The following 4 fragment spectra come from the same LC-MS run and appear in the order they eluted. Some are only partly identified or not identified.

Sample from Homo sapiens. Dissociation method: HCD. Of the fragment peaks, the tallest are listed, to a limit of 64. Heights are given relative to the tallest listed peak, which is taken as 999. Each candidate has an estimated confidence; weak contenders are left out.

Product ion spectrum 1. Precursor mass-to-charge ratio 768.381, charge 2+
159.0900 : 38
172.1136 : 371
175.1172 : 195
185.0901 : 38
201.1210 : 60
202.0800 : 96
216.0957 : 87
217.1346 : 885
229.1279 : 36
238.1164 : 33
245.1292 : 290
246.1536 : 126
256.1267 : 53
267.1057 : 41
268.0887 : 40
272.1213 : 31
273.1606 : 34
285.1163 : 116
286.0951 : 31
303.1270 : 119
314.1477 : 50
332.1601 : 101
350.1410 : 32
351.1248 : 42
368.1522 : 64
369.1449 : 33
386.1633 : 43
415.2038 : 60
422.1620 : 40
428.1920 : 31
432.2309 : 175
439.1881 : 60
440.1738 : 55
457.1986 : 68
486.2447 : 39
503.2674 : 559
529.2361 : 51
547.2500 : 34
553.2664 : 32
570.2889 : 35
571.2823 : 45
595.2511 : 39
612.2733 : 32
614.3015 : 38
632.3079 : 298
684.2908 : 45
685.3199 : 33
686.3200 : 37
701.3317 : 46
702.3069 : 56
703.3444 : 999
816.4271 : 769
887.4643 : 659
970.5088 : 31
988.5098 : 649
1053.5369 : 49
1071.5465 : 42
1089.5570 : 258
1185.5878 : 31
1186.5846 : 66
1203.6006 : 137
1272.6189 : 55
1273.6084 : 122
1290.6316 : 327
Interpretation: MLSNTTAIAEAWAR via the M+1 peak
Estimated probability: 90%
Mods: none
Fragment matches: 703.3444 is y6+; 217.1346 is a2+; 816.4271 is y7+; 887.4643 is y8+; 988.5098 is y9+; 503.2674 is y4+; 1290.6316 is y12+; 632.3079 is y5+; 245.1292 is b2+; 1089.5570 is y10+; 175.1172 is y1+; 432.2309 is y3+; 1203.6006 is y11+; 246.1536 is y2+; 1273.6084 is y12-NH3+; 303.1270 is int. SNT; 285.1163 is int. SNT-H2O; 332.1601 is b3+; 202.0800 is int. SN; 216.0957 is int. NT; 1186.5846 is y11-H2O+ M+1; 201.1210 is int. LS; 415.2038 is y3-NH3+; 702.3069 is b7-NH3+; 1272.6189 is y12-H2O+; 529.2361 is b5-H2O+; 314.1477 is b3-H2O+; 1071.5465 is y10-H2O+; 486.2447 is y4-NH3+; 159.0900 is Imm-W; 614.3015 is y5-H2O+; 686.3200 is y6-NH3+; 229.1279 is y2-NH3+; 547.2500 is b5+; 970.5088 is y9-H2O+; 272.1213 is int. AEA; 1185.5878 is y11-H2O+; 428.1920 is b4-H2O+

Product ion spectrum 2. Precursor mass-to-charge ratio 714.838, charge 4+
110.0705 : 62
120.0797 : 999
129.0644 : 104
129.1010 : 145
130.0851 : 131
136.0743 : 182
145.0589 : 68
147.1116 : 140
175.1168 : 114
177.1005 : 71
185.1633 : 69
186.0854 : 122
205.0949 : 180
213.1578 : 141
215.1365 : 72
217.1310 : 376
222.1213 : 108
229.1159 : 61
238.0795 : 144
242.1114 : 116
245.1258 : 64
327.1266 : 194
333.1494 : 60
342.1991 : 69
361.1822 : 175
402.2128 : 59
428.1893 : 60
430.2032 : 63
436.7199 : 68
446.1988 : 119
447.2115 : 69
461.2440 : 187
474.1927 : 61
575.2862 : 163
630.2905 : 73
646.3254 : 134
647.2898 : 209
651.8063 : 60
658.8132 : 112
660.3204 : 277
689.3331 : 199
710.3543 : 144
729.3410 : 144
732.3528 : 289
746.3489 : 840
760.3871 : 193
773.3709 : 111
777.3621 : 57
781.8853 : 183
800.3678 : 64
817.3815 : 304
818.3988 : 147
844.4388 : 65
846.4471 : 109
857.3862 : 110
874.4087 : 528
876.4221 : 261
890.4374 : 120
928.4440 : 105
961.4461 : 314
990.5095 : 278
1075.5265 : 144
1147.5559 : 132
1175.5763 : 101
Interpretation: SGPFGQIFRPDNFVFGQSGAGNNWAKG via the M+1 peak
Estimated probability: 80%
Also possible: SGPFGQIFRPDNFVFGQ[Deamidated]SGAGNNWAKG 10%
Fragment matches for the first candidate: 120.0797 is Imm-F; 746.3489 is y7+; 874.4087 is y9+; 217.1310 is int. PF-CO; 961.4461 is y10+; 817.3815 is y8+; 732.3528 is b13++; 990.5095 is b9+; 647.2898 is y13++; 689.3331 is y6+; 327.1266 is int. PDN; 461.2440 is y4+; 781.8853 is b14++; 205.0949 is int. FG; 361.1822 is int. NFV; 575.2862 is y5+; 818.3988 is y16-H2O++; 729.3410 is y7-NH3+; 186.0854 is int. GQ; 446.1988 is b5+; 242.1114 is b3+; 658.8132 is b12++; 773.3709 is b14-NH3++; 857.3862 is y9-NH3+; 129.0644 is int. GA; 177.1005 is int. FG-CO; 145.0589 is b2+; 245.1258 is int. PF; 800.3678 is y8-NH3+; 430.2032 is int. PFGQ; 474.1927 is int. PDNF; 333.1494 is int. FGQ; 428.1893 is b5-H2O+

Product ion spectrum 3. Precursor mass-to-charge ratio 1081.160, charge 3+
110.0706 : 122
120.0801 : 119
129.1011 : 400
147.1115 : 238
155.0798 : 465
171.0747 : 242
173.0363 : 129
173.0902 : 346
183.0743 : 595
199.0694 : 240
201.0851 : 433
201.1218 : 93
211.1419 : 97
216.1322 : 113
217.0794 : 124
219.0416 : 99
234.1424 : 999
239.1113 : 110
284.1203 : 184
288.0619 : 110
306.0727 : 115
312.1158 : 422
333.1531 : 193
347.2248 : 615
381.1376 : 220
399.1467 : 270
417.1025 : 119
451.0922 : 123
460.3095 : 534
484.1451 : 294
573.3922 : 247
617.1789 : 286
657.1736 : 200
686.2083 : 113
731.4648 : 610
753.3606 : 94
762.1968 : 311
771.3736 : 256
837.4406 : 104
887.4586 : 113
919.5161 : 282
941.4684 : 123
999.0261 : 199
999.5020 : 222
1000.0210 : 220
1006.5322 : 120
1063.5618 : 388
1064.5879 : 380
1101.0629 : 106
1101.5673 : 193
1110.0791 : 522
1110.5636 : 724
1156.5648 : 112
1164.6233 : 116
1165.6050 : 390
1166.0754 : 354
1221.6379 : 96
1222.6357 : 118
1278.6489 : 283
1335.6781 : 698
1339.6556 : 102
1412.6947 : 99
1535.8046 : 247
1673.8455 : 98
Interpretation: [Carbamyl]-SESC[Carbamidomethyl]DC[Carbamidomethyl]LQGFQLTHSLGGGTGSGMGTLLISK
Estimated probability: 99%
Mods: carbamylation on the N-terminus, carbamidomethylation on C4 and carbamidomethylation on C6
Fragment matches: 234.1424 is y2+; 1335.6781 is y15+; 347.2248 is y3+; 731.4648 is y7+; 460.3095 is y4+; 1110.0791 is y23++; 129.1011 is y1-H2O+; 1165.6050 is y24-NH3++; 1063.5618 is y11+; 1278.6489 is y14+; 919.5161 is y9+; 573.3922 is y5+; 1535.8046 is y17+; 199.0694 is int. ES-H2O; 147.1115 is y1+; 999.5020 is y21-NH3++; 999.0261 is y21-H2O++; 1101.5673 is y23-NH3++; 333.1531 is int. QGF; 217.0794 is int. ES; 110.0706 is Imm-H; 1006.5322 is y10+; 120.0801 is Imm-F; 1222.6357 is y13+ M+1; 1164.6233 is y12+; 216.1322 is y2-H2O+; 887.4586 is y19++; 239.1113 is int. TH; 1101.0629 is y23-H2O++; 1221.6379 is y13+; 201.1218 is int. SL

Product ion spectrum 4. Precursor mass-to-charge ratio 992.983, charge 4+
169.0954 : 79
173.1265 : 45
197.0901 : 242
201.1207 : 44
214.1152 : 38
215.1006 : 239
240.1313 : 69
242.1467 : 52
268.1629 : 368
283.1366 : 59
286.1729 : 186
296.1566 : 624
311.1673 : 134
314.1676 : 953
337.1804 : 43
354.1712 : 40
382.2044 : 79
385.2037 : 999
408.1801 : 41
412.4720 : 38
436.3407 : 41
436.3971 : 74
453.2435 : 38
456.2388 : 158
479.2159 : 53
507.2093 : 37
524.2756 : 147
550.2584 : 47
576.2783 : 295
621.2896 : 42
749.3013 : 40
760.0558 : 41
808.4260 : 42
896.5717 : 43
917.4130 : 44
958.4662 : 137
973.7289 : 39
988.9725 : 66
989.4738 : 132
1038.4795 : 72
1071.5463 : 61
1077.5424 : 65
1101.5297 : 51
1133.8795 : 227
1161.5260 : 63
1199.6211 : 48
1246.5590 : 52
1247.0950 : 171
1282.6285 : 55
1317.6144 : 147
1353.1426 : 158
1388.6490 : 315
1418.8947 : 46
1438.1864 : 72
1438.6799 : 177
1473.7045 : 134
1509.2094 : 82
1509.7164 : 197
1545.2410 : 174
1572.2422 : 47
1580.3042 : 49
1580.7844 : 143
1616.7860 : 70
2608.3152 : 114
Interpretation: [Carbamyl]-ATVAANPAAAAAAVAAAAAVTEDREPQHEELPGLDSQWR
Estimated probability: 90%
Mods: carbamylation on the N-terminus | Species: Homo sapiens
Fragment matches: 1388.6490 is y25++; 576.2783 is y4+; 1509.7164 is y28++ M+1; 1438.6799 is y26++ M+1; 1353.1426 is y24++; 1317.6144 is y23++; 958.4662 is y8+; 1473.7045 is y27++; 989.4738 is y16++ M+1; 1509.2094 is y28++; 1438.1864 is y26++; 988.9725 is y16++; 1161.5260 is y19++; 1071.5463 is y9+